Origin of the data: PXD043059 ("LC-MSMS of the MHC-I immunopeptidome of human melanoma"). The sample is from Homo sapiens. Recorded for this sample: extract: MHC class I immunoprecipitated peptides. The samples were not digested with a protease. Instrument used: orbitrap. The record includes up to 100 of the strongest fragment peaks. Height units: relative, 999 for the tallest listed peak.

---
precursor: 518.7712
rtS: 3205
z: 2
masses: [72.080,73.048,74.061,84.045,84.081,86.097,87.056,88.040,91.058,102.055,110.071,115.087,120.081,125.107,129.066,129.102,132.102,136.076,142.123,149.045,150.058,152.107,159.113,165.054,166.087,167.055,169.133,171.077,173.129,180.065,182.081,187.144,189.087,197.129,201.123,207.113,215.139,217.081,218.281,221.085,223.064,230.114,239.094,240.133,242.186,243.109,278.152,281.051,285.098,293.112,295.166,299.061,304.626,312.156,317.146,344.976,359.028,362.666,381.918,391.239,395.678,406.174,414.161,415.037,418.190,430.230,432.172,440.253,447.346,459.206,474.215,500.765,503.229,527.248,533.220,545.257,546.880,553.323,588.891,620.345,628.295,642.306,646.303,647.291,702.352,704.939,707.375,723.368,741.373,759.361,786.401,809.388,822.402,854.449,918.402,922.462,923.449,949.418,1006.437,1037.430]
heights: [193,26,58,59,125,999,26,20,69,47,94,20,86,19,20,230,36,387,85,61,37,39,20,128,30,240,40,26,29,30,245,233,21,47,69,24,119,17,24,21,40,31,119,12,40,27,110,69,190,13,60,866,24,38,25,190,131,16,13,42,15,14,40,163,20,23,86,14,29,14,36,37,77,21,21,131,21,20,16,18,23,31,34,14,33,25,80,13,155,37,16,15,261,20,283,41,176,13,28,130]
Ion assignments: 74.061 = imm(T), 84.045 = imm(Q-NH3), 84.081 = imm(K-NH3), 86.097 = imm(L/I), 88.040 = imm(D), 150.058 = y1, 187.144 = a2, 197.129 = b2-H2O, 215.139 = b2, 278.152 = y2, 312.156 = b3-H2O, 317.146 = int STQ, 391.239 = y3, 430.230 = int STQI, 432.172 = int DSTQ, 620.345 = y5, 628.295 = b6-H2O, 646.303 = b6, 707.375 = y6, 741.373 = b7-H2O, 822.402 = y7, 923.449 = y8
Candidate peptides:
- LTDSTQIKM	0.99
PTMs: none
Elemental formula: C43H77N11O16S
Mass error: +0.8 ppm
Matched intensity: 33%
Bonds covered: 7 of 8
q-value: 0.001
Order taken from the database: T5-Q6